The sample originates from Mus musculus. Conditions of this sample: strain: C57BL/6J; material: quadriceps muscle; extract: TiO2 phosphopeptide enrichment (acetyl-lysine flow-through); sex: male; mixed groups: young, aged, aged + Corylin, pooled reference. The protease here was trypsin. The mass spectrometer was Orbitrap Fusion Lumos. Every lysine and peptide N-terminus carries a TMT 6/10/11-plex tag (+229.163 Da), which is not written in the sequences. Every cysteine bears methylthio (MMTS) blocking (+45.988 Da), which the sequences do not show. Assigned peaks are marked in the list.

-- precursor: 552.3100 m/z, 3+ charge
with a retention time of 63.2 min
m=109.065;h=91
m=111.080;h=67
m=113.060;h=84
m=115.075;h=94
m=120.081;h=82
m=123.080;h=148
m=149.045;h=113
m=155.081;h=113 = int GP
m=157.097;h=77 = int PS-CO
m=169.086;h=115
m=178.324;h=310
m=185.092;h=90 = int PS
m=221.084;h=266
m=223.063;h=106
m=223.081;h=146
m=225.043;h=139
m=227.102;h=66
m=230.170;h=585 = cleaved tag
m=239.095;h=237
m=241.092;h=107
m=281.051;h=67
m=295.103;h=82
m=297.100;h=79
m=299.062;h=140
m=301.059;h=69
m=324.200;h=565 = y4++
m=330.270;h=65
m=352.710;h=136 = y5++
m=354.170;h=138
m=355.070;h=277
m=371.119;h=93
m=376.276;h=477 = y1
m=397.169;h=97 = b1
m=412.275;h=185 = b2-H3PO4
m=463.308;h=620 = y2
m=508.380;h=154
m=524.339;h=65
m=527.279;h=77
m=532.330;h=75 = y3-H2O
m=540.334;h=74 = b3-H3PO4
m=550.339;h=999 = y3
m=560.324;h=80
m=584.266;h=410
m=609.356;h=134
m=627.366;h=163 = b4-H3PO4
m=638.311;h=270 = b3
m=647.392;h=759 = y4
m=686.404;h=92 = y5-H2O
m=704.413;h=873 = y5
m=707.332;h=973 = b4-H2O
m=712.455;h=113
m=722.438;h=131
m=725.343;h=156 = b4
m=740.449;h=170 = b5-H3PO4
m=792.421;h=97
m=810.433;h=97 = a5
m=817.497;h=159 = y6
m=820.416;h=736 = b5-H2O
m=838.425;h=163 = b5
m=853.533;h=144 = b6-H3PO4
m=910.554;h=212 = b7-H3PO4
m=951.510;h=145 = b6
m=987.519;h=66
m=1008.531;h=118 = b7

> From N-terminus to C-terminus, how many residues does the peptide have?
The peptide is 11 residues long.

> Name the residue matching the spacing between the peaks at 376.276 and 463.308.
The spacing comes out at 87.032. That corresponds to serine (S), residue mass 87.032.

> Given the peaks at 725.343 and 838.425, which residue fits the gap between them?
Subtraction gives 113.082, which matches the residue mass of leucine or isoleucine (L/I) (113.084).

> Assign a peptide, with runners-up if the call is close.
1. S(ph)LQSLLGPSSK (almost certain)

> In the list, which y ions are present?
y1, y2, y3, y4, y5 and y6.

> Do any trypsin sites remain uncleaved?
No missed sites.

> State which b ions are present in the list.
b1, b3, b4, b5, b6 and b7.